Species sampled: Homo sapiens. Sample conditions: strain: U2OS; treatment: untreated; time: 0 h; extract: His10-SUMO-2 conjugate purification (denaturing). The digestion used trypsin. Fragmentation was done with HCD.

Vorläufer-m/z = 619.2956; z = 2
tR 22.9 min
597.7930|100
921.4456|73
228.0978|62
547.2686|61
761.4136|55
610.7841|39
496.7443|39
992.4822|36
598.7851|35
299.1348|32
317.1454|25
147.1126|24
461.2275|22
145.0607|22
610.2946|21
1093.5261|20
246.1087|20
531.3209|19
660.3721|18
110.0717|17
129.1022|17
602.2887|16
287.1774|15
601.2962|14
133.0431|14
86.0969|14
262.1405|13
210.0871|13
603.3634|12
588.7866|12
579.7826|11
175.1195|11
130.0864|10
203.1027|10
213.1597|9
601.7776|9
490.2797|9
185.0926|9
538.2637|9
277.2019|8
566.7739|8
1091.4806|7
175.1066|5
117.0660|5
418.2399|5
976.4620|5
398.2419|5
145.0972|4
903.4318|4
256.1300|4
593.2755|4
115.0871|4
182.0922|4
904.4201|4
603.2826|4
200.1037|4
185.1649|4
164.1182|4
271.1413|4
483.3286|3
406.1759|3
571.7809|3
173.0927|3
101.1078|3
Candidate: [Carbamyl]-TTAC[Carbamidomethyl]TELRDK
Probability correct: 0.99
Competing matches: nothing close
PTMs: carbamylation on the N-terminus and carbamidomethylation on C4; Calculated mass: 1236.5769 Da; Precursor mass error: -0.2 ppm; Explained intensity: 65%; Protein: ATPase family AAA domain-containing protein 2 (ATAD2, Q6PL18); Position in protein: 1258-1267; Species: Homo sapiens; Observed mass: 1236.577 Da; Stretches of unproven order: none
Ion assignments:
m/z 86.0969: imm(L/I)
m/z 101.1078: imm(K)
m/z 117.0660: a1
m/z 129.1022: y1-H2O
m/z 130.0864: y1-NH3
m/z 133.0431: imm(C(cam))
m/z 145.0607: b1
m/z 145.0972: TA-CO internal
m/z 147.1126: y1
m/z 173.0927: TA internal
m/z 228.0978: b2-H2O
m/z 246.1087: b2
m/z 262.1405: y2
m/z 299.1348: b3-H2O
m/z 317.1454: b3
m/z 418.2399: y3
m/z 461.2275: y7^2
m/z 496.7443: y8^2
m/z 531.3209: y4
m/z 538.2637: y9-H2O^2
m/z 547.2686: y9^2
m/z 610.2946: precursor-H2O^2
m/z 610.7841: precursor-NH3^2
m/z 660.3721: y5
m/z 761.4136: y6
m/z 903.4318: y7-H2O
m/z 904.4201: y7-NH3
m/z 921.4456: y7
m/z 992.4822: y8
m/z 1091.4806: b9
m/z 1093.5261: y9